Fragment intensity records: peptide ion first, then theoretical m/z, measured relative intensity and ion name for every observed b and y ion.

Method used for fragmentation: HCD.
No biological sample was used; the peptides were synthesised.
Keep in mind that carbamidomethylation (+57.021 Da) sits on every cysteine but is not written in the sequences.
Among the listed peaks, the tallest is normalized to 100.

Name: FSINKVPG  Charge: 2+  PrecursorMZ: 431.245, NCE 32
173.092	100 y2,
235.108	15 b2,
272.160	4 y3,
400.255	2 y4,
462.235	4 b4,
590.330	4 b5,
689.398	16 b6,
714.414	1 y7

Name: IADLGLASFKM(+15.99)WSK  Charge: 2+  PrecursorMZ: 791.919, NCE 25
147.113	20 y1,
185.128	10 b2,
234.145	30 y2,
300.155	70 b3,
413.239	20 b4,
420.224	17 y3,
470.261	50 b5,
557.292	7 y9(2+),
567.260	20 y4,
583.345	30 b6,
585.802	20 y10(2+),
642.344	93 y11(2+),
654.382	17 b7,
695.354	20 y5,
699.858	70 y12(2+),
735.376	43 y13(2+),
842.423	23 y6,
888.483	3 b9,
929.455	77 y7,
1000.492	100 y8,
1113.576	27 y9,
1163.613	10 b11,
1170.598	73 y10,
1283.682	13 y11,
1349.692	10 b12,
1398.709	3 y12,
1436.724	3 b13

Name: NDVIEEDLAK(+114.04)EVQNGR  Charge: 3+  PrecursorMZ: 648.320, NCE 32
175.119	8 y1,
230.077	100 b2,
232.140	14 y2,
329.146	77 b3,
346.183	26 y3,
442.230	3 b4,
472.749	10 y7(2+),
474.242	54 y4,
508.268	16 y8(2+),
564.810	5 y9(2+),
573.310	52 y5,
622.323	4 y10(2+),
686.844	7 y11(2+),
702.353	78 y6,
799.389	6 b13(2+),
807.908	6 y13(2+),
944.491	41 y7,
1015.528	76 y8,
1128.612	27 y9,
1243.639	10 y10,
1372.682	7 y11,
1501.724	3 y12

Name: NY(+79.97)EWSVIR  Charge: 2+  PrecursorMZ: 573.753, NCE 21
175.119	41 y1,
288.203	43 y2,
358.080	100 b2,
387.271	21 y3,
474.303	79 y4,
487.122	57 b3,
516.731	9 y7(2+),
660.383	84 y5,
673.202	32 b4,
789.425	99 y6,
859.302	5 b6,
972.386	12 b7,
1032.455	29 y7

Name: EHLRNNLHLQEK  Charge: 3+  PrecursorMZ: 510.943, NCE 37
147.113	100 y1,
267.109	32 b2,
276.155	11 y2,
327.682	16 y5(2+),
380.193	14 b3,
382.694	20 b6(2+),
404.214	16 y3,
439.236	14 b7(2+),
498.267	9 y8(2+),
507.765	34 b8(2+),
517.298	32 y4,
564.307	11 b9(2+),
576.318	14 y9(2+),
632.860	16 y10(2+),
650.337	18 b5,
654.357	27 y5,
764.380	25 b6,
877.464	50 b7,
881.484	18 y7

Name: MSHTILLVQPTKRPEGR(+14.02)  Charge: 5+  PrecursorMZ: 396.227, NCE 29
189.135	4 y1,
246.156	8 y2,
318.854	4 y8(3+),
356.139	3 b3,
378.727	5 y6(2+),
394.563	1 y10(3+),
429.251	9 y7(2+),
432.258	1 y11(3+),
457.186	3 b4,
472.251	6 y4,
477.778	100 y8(2+),
541.807	20 y9(2+),
570.270	2 b5,
591.341	27 y10(2+),
647.883	8 y11(2+),
683.354	4 b6,
704.425	3 y12(2+),
796.439	2 b7

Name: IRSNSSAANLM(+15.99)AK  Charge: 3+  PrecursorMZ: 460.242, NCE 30
147.113	38 y1,
218.150	21 y2,
236.137	9 b4(2+),
270.192	6 b2,
279.653	9 b5(2+),
332.178	6 y6(2+),
365.185	50 y3,
471.267	62 b4,
478.269	56 y4,
558.299	65 b5,
592.312	88 y5,
633.317	9 y12(2+),
645.331	76 b6,
663.349	100 y6,
716.369	94 b7,
734.387	59 y7,
787.406	21 b8,
821.419	12 y8,
901.449	9 b9

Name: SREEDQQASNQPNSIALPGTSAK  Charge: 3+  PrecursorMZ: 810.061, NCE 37
147.113	3 y1,
218.150	2 y2,
244.140	3 b2,
280.656	2 y6(2+),
305.182	8 y3,
309.130	1 b5(2+),
373.159	6 b6(2+),
406.230	4 y4,
437.188	4 b7(2+),
463.251	5 y5,
472.707	3 b8(2+),
502.226	6 b4,
516.223	1 b9(2+),
560.304	100 y6,
578.322	3 y12(2+),
617.253	35 b5,
637.274	4 b11(2+),
673.388	17 y7,
744.425	23 y8,
745.311	15 b6,
857.509	6 y9,
873.370	18 b7,
1031.439	8 b9,
1058.584	4 y11,
1145.482	12 b10,
1155.637	11 y12,
1273.540	14 b11

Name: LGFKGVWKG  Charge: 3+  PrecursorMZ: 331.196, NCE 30
171.113	9 b2,
204.134	100 y2,
337.703	46 y6(2+),
390.214	98 y3,
411.237	16 y7(2+),
439.748	31 y8(2+),
489.282	52 y4,
503.298	2 b5,
546.303	74 y5,
674.398	49 y6

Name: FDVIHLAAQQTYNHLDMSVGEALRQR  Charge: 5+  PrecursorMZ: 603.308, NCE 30
175.119	17 y1,
215.138	13 y5(3+),
263.103	34 b2,
306.661	8 b5(2+),
322.204	8 y5(2+),
362.171	8 b3,
363.203	5 b6(2+),
398.721	3 b7(2+),
415.236	10 y7(2+),
434.240	2 b8(2+),
464.770	3 y8(2+),
498.269	5 b9(2+),
504.596	18 y13(3+),
508.286	9 y9(2+),
542.611	13 y14(3+),
562.298	2 b10(2+),
573.806	29 y10(2+),
596.965	15 y15(3+),
612.314	18 b5,
630.648	37 y16(3+),
631.320	100 y11(2+),
673.334	20 y17(3+),
687.862	55 y12(2+),
725.398	21 b6,
728.690	14 b19(3+),
739.699	15 y19(3+),
756.391	38 y13(2+),
763.378	34 y20(3+),
796.435	22 b7,
801.073	15 y21(3+),
813.412	34 y14(2+),
846.759	9 y22(3+),
867.472	20 b8,
894.944	20 y15(2+),
945.468	23 y16(2+),
995.531	9 b9,
1009.497	13 y17(2+),
1146.605	3 y10